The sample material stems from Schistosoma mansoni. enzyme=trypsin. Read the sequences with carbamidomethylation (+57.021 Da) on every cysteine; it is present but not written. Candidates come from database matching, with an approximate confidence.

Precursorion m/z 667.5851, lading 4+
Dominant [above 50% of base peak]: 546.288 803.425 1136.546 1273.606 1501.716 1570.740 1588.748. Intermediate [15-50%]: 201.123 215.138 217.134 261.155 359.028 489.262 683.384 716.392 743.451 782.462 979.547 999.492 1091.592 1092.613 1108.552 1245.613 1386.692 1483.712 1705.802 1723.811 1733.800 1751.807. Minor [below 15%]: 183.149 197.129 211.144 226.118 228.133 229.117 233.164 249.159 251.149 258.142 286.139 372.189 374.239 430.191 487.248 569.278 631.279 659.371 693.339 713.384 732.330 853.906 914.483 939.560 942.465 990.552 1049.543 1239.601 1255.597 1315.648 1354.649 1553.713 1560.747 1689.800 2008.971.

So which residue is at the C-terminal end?
Lysine (K)

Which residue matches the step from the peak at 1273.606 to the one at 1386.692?
Spacing 113.086 -> leucine or isoleucine (L/I), residue mass 113.084.

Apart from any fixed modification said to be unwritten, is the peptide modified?
No modifications to list.

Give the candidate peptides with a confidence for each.
FPDRDTPLGHHLDSYLSGIGDINK (0.99)

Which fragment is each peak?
{"PL-CO internal": 183.149, "LS internal": 201.123, "PL internal": 211.144, "a2": 217.134, "IN internal": 228.133, "LD internal": 229.117, "HL internal": 251.149, "LSG internal": 258.142, "y2": 261.155, "IGD internal": 286.139, "y3": 374.239, "y4": 489.262, "y5": 546.288, "b5": 631.279, "y6": 659.371, "y7": 716.392, "b6": 732.330, "y8": 803.425, "b8": 942.465, "b9": 999.492, "a10": 1108.552, "b10": 1136.546, "a11": 1245.613, "b11-H2O": 1255.597, "b11": 1273.606, "b12": 1386.692, "b13-H2O": 1483.712, "b13": 1501.716, "a14": 1560.747, "b14-H2O": 1570.740, "b14": 1588.748, "a15": 1723.811, "b15-H2O": 1733.800, "b15": 1751.807}